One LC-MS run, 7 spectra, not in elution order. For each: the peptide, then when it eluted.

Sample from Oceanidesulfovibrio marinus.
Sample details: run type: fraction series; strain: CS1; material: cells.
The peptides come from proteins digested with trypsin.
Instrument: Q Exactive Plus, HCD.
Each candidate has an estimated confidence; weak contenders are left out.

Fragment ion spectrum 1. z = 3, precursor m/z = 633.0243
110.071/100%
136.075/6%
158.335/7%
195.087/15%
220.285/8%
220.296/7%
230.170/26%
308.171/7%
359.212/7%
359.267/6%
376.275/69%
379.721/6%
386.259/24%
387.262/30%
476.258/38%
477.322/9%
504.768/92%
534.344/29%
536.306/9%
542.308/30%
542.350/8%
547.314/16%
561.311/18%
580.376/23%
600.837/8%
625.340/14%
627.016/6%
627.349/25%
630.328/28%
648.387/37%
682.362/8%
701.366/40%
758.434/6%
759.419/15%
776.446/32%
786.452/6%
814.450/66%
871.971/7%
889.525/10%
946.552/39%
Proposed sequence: (tmt)-EVGDAIHGIQNGTK(tmt), very strong, 99%
Fragment assignments:
mz,ion
110.071,immonium H
195.087,int(HG)
230.170,intact tag
308.171,int(IHG)
359.212,b1+
376.275,y1+
379.721,y5-H2O++
476.258,b7++
477.322,y2+
504.768,b8++
534.344,y3+
542.308,y8++
561.311,b9++
625.340,b10++
627.016,precursor-H2O+++
627.349,precursor-NH3+++
630.328,b4+
648.387,y4+
682.362,b11++
701.366,b5+
758.434,y5-H2O+
759.419,y5-NH3+
776.446,y5+
786.452,a6+
814.450,b6+
889.525,y6+
946.552,y7+
tR = 26.0 min

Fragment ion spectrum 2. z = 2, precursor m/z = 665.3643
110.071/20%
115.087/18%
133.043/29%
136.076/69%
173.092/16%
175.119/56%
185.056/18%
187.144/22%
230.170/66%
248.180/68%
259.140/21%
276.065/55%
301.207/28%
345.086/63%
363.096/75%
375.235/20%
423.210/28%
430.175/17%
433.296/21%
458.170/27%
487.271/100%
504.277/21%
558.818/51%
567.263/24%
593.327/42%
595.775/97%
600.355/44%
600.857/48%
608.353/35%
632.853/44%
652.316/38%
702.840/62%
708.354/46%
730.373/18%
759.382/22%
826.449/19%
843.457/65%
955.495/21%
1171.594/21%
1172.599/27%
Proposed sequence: (tmt)-AADLPEEVTR, very strong, 99%
Fragment assignments:
mz,ion
175.119,y1+
230.170,intact tag
259.140,y2-NH3+
301.207,b1+
375.235,y3+
487.271,b3+
504.277,y4+
600.355,b4+
730.373,y6+
826.449,b6+
843.457,y7+
955.495,b7+
tR = 25.5 min

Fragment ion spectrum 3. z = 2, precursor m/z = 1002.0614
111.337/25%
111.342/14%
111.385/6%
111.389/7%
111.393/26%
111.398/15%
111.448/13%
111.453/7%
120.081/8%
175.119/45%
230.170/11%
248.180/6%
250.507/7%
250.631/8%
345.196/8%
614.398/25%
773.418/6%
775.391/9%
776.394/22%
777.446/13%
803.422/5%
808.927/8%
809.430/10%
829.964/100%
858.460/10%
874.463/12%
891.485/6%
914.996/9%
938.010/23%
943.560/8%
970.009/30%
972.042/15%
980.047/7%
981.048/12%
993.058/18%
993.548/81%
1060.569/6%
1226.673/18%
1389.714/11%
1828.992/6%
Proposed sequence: (tmt)-DIYRPGETVEGVAVLR, very strong, 99%
Fragment assignments:
mz,ion
175.119,y1+
230.170,intact tag
345.196,b1+
614.398,y6+
777.446,b4+
808.927,b13++
809.430,b13++ 13C
829.964,y15++
858.460,b14++
914.996,b15++
943.560,y9+
993.058,precursor-H2O++
993.548,precursor-NH3++
1060.569,b7+
1226.673,y12+
1389.714,b10+
1828.992,b15+
tR = 35.7 min

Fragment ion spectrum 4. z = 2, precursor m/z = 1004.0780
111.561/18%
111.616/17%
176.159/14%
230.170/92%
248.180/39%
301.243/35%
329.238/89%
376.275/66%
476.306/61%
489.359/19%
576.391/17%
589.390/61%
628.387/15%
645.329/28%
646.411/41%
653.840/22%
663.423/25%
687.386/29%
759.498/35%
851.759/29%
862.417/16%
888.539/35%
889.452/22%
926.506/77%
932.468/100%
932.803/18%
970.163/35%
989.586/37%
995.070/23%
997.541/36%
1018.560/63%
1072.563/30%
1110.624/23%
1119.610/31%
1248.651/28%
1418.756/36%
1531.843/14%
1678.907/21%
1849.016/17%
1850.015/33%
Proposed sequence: (tmt)-VFLGIETPEESSLK(tmt), very strong, 99%
Fragment assignments:
mz,ion
230.170,intact tag
301.243,a1+
329.238,b1+
376.275,y1+
476.306,b2+
489.359,y2+
576.391,y3+
589.390,b3+
646.411,b4+
663.423,y4+
759.498,b5+
888.539,b6+
989.586,b7+
995.070,precursor-H2O++
1018.560,y7+
1119.610,y8+
1248.651,y9+
1418.756,y11+
1531.843,y12+
1678.907,y13+
tR = 50.1 min

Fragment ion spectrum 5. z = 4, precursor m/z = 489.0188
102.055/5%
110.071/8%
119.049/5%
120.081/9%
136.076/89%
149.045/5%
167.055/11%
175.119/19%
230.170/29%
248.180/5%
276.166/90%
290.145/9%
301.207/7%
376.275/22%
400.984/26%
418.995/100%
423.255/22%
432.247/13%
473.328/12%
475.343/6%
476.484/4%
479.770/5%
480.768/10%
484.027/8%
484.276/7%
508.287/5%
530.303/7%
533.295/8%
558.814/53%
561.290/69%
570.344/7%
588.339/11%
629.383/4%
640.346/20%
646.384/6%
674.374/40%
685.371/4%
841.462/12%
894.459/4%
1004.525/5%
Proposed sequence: (tmt)-AMELYGVDK(tmt)PDTR, very strong, 99%
Fragment assignments:
mz,ion
102.055,immonium E
136.076,immonium Y
175.119,y1+
230.170,intact tag
276.166,y2+
301.207,b1+
423.255,y5++
432.247,b2+
480.768,y6++
530.303,y7++
533.295,a3+
558.814,y8++
561.290,b3+
570.344,int(DK(tmt)P)
629.383,int(GVDK(tmt))
640.346,y9++
674.374,b4+
685.371,int(DK(tmt)PD)
894.459,b6+
tR = 32.3 min

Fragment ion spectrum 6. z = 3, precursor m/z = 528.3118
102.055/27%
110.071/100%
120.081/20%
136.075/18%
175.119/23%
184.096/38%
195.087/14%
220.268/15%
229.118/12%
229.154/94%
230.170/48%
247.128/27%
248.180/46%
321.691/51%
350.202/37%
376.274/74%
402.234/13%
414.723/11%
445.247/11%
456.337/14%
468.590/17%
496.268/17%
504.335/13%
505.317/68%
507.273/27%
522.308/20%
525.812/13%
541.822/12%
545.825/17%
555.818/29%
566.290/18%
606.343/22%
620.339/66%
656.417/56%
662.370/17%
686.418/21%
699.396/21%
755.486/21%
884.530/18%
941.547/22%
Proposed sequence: (tmt)-LIAEVEGHEK(tmt), very strong, 99%
Fragment assignments:
mz,ion
102.055,immonium E
110.071,immonium H
195.087,int(GH)
229.118,int(EV)
230.170,intact tag
321.691,y3++
350.202,y4++
376.274,y1+
414.723,y5++
456.337,b2+
505.317,y2+
522.308,precursor-H2O+++
656.417,b4+
699.396,y4+
755.486,b5+
884.530,b6+
941.547,b7+
tR = 30.5 min

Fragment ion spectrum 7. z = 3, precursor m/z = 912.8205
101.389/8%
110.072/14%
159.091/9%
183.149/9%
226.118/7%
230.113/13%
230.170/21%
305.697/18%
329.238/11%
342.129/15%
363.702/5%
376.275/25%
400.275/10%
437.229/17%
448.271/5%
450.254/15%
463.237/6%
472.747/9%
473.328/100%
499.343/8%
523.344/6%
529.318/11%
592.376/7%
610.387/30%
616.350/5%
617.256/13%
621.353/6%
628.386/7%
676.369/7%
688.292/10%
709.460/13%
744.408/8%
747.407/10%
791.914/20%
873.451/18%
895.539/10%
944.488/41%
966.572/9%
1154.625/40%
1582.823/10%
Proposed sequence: (tmt)-DLASQEAPIPEDFQAWVHPK(tmt), very strong, 99%
Fragment assignments:
mz,ion
110.072,immonium H
159.091,immonium W
230.170,intact tag
305.697,y3++
342.129,int(PED)
376.275,y1+
448.271,y5++
473.328,y2+
529.318,b3+
592.376,y3-H2O+
610.387,y3+
616.350,b4+
617.256,int(PEDFQ)
621.353,y8++
688.292,int(PEDFQA)
709.460,y4+
744.408,b5+
791.914,y11++
873.451,b6+
895.539,y5+
944.488,b7+
966.572,y6+
1154.625,b9+
1582.823,y11+
tR = 49.5 min